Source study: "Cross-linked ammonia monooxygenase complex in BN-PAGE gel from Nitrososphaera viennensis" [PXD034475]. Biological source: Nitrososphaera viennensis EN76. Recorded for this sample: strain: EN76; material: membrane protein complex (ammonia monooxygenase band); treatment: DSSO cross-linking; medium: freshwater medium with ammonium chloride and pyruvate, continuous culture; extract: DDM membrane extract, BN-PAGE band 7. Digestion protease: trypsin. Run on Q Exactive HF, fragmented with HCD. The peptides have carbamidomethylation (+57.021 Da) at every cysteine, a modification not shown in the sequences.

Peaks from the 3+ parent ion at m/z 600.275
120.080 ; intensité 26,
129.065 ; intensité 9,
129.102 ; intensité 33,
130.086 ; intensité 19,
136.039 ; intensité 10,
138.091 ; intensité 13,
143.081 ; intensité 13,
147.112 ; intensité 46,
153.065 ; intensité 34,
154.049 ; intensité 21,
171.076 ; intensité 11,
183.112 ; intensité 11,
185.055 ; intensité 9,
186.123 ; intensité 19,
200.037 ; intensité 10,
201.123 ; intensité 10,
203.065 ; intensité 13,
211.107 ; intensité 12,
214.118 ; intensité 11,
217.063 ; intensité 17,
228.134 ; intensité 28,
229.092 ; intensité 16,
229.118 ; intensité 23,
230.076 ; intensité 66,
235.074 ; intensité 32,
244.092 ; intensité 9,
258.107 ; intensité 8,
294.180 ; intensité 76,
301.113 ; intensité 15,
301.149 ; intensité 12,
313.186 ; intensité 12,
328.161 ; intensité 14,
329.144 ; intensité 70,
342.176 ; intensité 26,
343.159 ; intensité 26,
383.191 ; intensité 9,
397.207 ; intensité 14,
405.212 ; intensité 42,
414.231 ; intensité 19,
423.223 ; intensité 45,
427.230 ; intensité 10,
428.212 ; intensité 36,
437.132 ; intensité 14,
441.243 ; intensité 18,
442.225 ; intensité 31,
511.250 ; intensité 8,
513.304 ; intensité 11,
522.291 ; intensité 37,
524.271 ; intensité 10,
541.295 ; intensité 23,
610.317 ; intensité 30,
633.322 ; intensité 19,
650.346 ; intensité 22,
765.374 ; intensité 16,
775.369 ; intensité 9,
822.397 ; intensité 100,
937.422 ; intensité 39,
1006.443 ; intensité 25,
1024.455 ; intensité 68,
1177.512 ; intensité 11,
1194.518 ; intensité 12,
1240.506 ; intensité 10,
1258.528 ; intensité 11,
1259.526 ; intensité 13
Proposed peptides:
1. INN[+0.9840]VVSM[+15.9949]SDGDQVEFK 70%
2. IN[+0.9840]NVVSM[+15.9949]SDGDQVEFK 25%
Same sequence; the site is what is uncertain.
Organism: Nitrososphaera viennensis | Neutral mass: 1797.803 Da
Ions assigned, assuming the first: y7 822.397 | y2 294.180 | internal NN[+0.9840]V 329.144 | y9 1024.455 | internal NN[+0.9840] 230.076 | y1 147.112 | y3 423.223 | y3-H2O 405.212 | y8 937.422 | y4 522.291 | internal NN[+0.9840]VV 428.212 | y1-H2O 129.102 | internal SM[+15.9949] 235.074 | b4 442.225 | b6-H2O 610.317 | b2 228.134 | b3 343.159 | Imm-F 120.080 | y9-H2O 1006.443 | internal VE 229.118 | b5 541.295 | y5 650.346 | y1-NH3 130.086 | a4 414.231 | y5-NH3 633.322 | internal SM[+15.9949]-H2O 217.063 | y6 765.374 | internal GDQ 301.113 | internal SM[+15.9949]SD 437.132 | b12-H2O 1259.526 | internal SD 203.065 | b2-NH3 211.107 | y11-CH4SO 1194.518 | y11 1258.528 | a5 513.304 | y11-H2O 1240.506 | internal VE-CO 201.123 | b5-NH3 524.271 | internal DQ 244.092 | internal SD-H2O 185.055 | y6(2+) 383.191 | b7 775.369